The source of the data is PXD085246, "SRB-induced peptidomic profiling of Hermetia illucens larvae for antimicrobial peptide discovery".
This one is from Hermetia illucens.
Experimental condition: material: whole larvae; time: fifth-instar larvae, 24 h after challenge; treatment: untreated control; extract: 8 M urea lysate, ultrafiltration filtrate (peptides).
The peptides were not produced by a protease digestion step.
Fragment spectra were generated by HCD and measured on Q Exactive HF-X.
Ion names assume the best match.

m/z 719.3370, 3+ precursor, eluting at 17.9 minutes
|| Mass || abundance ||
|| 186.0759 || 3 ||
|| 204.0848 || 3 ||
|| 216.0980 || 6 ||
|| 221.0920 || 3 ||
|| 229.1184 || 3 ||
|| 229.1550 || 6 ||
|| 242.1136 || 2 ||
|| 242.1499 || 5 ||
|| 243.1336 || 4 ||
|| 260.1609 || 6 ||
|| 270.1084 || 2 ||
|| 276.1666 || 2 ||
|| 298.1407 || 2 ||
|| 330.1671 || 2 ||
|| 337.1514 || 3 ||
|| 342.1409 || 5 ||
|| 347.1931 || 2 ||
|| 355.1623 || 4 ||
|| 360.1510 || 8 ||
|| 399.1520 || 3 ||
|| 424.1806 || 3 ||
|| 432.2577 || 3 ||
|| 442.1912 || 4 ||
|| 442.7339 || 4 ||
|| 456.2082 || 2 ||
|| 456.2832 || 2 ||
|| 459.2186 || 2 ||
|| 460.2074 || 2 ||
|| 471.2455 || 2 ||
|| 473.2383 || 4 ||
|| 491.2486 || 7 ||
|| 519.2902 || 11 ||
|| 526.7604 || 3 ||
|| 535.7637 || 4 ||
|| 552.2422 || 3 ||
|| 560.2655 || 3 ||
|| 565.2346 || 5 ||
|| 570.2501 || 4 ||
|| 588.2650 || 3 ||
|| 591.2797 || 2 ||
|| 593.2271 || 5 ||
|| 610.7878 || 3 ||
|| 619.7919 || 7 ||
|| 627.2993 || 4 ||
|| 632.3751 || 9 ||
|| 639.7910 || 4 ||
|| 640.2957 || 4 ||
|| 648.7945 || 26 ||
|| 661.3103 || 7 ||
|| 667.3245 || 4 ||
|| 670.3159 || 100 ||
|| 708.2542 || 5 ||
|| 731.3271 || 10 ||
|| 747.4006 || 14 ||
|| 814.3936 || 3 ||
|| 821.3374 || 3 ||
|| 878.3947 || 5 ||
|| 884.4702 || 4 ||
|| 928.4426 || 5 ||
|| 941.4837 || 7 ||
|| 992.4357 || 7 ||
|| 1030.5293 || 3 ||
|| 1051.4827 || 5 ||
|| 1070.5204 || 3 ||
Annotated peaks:
y3 +RHM(ox): 459.2186
y4 +T: 560.2655
y6 +GN: 731.3271
y7 +F: 878.3947
y8 +N: 992.4357
b2 +YG: 221.0920
b11: 1051.4827
y3-NH3: 442.1912
y6-CH4SO: 667.3245
y7-CH4SO: 814.3936
y8-CH4SO: 928.4426
Ranking:
1. YGSNKGATQSGINFGNTRHM(ox), probability 0.85
2. another sequence or form, probability 0.15
Elemental formula: C89H138N30O31S
Error: +1.2 ppm
Share of listed intensity explained: 13%
Cleavages seen: 7 of 19
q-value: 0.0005
Protein match: Transgelin (HERILL_LOCUS5737, A0A7R8YUG5)
Taxon: Hermetia illucens
Stretches of unproven order: Y1-G2, S3-G11, G15-N16, R18-M20